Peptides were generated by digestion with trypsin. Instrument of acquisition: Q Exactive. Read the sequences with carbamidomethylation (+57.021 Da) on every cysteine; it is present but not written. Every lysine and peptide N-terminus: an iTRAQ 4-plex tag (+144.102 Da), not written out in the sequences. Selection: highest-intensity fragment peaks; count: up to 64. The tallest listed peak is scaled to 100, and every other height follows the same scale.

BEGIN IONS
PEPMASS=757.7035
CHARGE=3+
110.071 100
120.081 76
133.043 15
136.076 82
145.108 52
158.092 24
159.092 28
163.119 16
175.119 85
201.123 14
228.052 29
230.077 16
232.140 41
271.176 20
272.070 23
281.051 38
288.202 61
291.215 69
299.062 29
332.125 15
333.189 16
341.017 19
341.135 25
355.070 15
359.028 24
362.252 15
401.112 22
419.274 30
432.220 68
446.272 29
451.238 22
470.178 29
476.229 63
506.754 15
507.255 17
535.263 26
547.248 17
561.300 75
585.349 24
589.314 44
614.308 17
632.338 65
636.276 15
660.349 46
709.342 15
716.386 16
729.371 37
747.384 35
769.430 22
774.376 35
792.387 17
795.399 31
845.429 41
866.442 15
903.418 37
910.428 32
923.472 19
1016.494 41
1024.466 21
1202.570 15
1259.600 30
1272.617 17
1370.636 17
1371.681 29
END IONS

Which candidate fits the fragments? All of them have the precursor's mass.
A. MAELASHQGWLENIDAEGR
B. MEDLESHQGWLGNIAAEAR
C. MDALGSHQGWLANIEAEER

Answer: A
Per candidate, the matched b and y ions number 15 for A, 1 for B and 1 for C.

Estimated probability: 99%
Fragment ions:
110.07 Imm-H
145.11 intact tag
158.09 y1-NH3
159.09 Imm-W
175.12 y1
232.14 y2
432.22 y4
476.23 b3
506.75 b8++
507.26 b8++ M+1
535.26 b9++
547.25 y5
589.31 b4
660.35 b5
729.37 b6-H2O
747.38 b6
774.38 y7
903.42 y8
1016.49 y9
1202.57 y10
1259.60 y11
1370.64 y12-NH3